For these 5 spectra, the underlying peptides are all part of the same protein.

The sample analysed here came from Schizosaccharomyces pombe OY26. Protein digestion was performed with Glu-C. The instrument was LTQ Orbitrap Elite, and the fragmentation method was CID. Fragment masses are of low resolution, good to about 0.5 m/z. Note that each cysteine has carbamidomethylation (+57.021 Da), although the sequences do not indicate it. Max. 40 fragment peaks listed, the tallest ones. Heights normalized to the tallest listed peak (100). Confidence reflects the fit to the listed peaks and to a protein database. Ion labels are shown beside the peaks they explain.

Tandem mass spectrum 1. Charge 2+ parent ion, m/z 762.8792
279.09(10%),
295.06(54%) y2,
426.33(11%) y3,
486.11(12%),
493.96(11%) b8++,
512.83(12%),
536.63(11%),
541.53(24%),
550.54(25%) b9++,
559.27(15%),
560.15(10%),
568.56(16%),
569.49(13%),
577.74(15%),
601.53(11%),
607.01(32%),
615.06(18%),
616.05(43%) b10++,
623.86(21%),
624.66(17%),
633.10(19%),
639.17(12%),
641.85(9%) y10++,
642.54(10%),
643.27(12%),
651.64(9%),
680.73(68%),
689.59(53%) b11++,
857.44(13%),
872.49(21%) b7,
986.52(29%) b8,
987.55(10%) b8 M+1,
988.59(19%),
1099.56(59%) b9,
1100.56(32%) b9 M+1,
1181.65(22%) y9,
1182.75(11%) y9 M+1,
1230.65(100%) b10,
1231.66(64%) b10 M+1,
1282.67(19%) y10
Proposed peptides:
#1 LETPRQFNLMFE 99%

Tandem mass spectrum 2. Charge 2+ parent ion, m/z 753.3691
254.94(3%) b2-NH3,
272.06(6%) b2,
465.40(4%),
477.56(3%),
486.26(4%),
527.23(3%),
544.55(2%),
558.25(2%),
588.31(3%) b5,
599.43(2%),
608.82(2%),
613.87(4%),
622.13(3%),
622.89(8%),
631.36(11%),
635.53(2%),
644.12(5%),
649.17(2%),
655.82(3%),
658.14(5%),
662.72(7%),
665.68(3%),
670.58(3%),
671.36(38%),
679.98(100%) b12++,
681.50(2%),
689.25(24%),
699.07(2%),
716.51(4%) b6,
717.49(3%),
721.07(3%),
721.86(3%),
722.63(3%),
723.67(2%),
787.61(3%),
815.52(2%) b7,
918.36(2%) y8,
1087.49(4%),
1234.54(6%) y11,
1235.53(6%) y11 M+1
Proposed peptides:
#1 RDSTKQVRGSQDE 99%

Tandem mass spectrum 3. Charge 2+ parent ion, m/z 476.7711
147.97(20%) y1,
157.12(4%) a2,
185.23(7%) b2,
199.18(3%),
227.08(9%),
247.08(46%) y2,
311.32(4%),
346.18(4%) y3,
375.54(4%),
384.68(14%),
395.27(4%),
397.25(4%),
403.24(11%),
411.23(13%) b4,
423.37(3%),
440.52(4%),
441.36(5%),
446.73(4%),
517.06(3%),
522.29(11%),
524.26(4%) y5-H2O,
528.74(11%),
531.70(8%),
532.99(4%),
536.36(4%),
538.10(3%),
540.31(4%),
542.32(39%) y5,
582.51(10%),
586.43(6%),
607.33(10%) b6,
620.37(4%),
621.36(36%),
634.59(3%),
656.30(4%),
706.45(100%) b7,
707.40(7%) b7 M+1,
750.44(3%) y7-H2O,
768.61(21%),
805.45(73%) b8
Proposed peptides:
#1 ALPEPVVVE 99%

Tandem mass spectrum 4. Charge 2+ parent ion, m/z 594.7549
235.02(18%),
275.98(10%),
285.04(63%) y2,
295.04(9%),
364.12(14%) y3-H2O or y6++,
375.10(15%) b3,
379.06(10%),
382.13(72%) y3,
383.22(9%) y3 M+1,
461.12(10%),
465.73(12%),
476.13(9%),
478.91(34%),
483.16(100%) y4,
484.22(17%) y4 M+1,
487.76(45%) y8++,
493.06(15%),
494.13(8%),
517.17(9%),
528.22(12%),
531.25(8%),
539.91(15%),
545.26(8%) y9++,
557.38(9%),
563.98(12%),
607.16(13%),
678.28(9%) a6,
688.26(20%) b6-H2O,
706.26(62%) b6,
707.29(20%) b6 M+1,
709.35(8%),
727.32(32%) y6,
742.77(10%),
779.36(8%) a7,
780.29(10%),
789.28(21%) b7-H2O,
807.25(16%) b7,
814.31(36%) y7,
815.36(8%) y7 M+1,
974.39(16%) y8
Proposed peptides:
#1 VDCSMLTPHE 99%

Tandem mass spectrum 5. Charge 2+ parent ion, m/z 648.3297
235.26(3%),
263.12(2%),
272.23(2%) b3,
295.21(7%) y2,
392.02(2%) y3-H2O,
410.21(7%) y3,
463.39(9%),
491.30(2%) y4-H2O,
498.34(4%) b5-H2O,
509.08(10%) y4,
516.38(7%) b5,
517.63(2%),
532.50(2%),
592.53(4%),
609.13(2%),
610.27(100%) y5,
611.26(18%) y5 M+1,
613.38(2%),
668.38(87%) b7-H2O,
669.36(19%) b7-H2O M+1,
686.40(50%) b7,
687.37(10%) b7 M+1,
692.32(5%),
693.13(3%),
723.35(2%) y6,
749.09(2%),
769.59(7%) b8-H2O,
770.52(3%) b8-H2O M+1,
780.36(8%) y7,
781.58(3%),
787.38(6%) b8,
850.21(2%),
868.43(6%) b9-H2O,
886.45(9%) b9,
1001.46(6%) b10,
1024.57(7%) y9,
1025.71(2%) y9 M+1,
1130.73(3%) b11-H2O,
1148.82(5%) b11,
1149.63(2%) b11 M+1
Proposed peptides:
#1 LGTPFGLTVDFE 99%

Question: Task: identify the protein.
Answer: Putative glycine--tRNA ligase (grs1, Q10179).

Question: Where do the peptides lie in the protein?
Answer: VDCSMLTPHE (69-78), LETPRQFNLMFE (194-205), ALPEPVVVE (408-416), LGTPFGLTVDFE (587-598), RDSTKQVRGSQDE (610-622).

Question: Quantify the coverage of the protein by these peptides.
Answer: 9% (56 of 652 residues).